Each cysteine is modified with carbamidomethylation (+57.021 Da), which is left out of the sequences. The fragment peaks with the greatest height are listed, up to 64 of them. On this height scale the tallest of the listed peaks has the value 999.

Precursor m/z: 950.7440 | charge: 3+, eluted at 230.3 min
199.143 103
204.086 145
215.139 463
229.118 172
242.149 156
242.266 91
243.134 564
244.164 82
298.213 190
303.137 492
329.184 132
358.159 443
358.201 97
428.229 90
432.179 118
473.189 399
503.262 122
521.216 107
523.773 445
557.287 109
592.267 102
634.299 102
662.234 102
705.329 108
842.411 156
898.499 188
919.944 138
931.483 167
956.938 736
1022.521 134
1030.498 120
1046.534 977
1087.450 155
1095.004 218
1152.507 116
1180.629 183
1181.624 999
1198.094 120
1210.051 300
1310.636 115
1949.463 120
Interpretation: [+42.0106]-M[+15.9949]LEDDFEGGDAGASSTYPAQCSSLRK - 0.90
PTMs: acetylation on the N-terminus and oxidation on M1 | Theoretical neutral mass: 2849.2120 Da | Share of listed intensity explained: 48% | Bonds covered: 8 of 25 | From protein: Eukaryotic translation initiation factor 5A (TRIADDRAFT_27257, B3RZU6) | Protein positions: 1-26 | Precursor neutral mass: 2849.210 Da | Order not shown by the fragments: M1-L2, F6-E7, G8-D10, A11-S15, T16-Y17, P18-K26
Labelled peaks: 303.137: b2 | 358.159: int LED | 432.179: b3 | 473.189: int LEDD | 523.773: y9(2+) | 662.234: b5 | 842.411: y16(2+) | 931.483: y8-H2O | 956.938: y19(2+) | 1046.534: y9 | 1095.004: y21(2+) | 1152.507: y22(2+) | 1210.051: y23(2+) | 1310.636: y11

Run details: Sample species: Trichoplax sp. H2. Sample conditions: material: whole animals. The digestion used trypsin. The spectra come from Q Exactive, and fragmentation was by HCD.